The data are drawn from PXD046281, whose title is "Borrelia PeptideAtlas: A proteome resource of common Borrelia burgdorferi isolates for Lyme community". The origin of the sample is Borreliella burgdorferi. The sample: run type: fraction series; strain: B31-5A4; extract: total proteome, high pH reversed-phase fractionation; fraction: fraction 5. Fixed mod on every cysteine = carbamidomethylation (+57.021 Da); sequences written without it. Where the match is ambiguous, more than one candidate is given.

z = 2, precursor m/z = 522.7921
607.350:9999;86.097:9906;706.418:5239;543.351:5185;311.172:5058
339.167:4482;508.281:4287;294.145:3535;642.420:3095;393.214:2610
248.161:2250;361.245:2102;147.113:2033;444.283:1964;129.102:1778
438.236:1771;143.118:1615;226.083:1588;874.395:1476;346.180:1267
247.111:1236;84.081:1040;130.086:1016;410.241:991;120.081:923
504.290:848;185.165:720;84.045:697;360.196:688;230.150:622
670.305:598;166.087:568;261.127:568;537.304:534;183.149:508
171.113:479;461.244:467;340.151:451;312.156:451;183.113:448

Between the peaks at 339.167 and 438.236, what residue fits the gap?
The spacing comes out at 99.069. That corresponds to valine (V), residue mass 99.068.

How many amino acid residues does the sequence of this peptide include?
It has 9 residues.

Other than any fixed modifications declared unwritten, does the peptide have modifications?
Yes, namely cyclisation to pyroglutamate on the N-terminus and oxidation on M6.

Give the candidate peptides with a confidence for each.
[Glu->pyro-Glu]-ENIVVM[Oxidation]LTK
Match confidence: 0.99

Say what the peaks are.
  84.045 a1
  84.081 immonium K-NH3
  86.097 immonium L/I
  129.102 y1-H2O
  130.086 y1-NH3
  147.113 y1
  226.083 b2
  230.150 y2-H2O
  247.111 int(VM[Oxidation])
  248.161 y2
  261.127 int(M[Oxidation]L)
  311.172 a3
  339.167 b3
  346.180 int(VVM[Oxidation])
  360.196 int(VM[Oxidation]L)
  361.245 y3
  410.241 a4
  438.236 b4
  444.283 y4-CH4SO
  461.244 int(VM[Oxidation]LT)
  508.281 y4
  537.304 b5
  543.351 y5-CH4SO
  607.350 y5
  642.420 y6-CH4SO
  706.418 y6